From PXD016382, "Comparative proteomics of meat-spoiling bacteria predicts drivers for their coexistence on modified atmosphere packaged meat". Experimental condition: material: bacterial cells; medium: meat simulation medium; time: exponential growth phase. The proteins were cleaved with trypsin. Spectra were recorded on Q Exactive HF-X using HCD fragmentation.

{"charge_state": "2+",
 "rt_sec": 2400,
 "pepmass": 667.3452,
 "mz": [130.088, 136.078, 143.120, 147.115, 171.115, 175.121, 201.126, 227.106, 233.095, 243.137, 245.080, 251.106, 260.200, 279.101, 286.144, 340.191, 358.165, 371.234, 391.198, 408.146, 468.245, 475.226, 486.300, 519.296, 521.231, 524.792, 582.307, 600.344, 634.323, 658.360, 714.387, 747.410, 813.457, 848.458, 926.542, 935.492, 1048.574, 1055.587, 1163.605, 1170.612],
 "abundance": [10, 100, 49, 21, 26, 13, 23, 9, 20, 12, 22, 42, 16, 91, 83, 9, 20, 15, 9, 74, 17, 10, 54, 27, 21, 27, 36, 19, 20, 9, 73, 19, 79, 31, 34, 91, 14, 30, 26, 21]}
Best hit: YDELVNNPEIK
Certainty: almost certain, 99%
PTMs: none | Elemental formula: C59H92N14O21 | Theoretical neutral mass: 1332.6561 Da | Mass error: +14.8 ppm | Matched intensity: 60%
Fragment matches:
m/z 130.088: y1-NH3+
m/z 136.078: immonium Y
m/z 147.115: y1+
m/z 227.106: int PE
m/z 243.137: int EL
m/z 245.080: int DE
m/z 251.106: a2+
m/z 260.200: y2+
m/z 279.101: b2+
m/z 340.191: int PEI
m/z 358.165: int DEL
m/z 371.234: y3-H2O+
m/z 408.146: b3+
m/z 486.300: y4+
m/z 519.296: y9-H2O++
m/z 521.231: b4+
m/z 600.344: y5+
m/z 714.387: y6+
m/z 813.457: y7+
m/z 926.542: y8+
m/z 1055.587: y9+
m/z 1170.612: y10+
Looks chimeric with: GIDISTLDKSER/2 at m/z 667.36, with b2+ 171.115, y1+ 175.121, b3+ 286.144, y3+ 391.198, y5+ 634.323, y6+ 747.410, y7+ 848.458, y8+ 935.492, y9+ 1048.574, y10+ 1163.605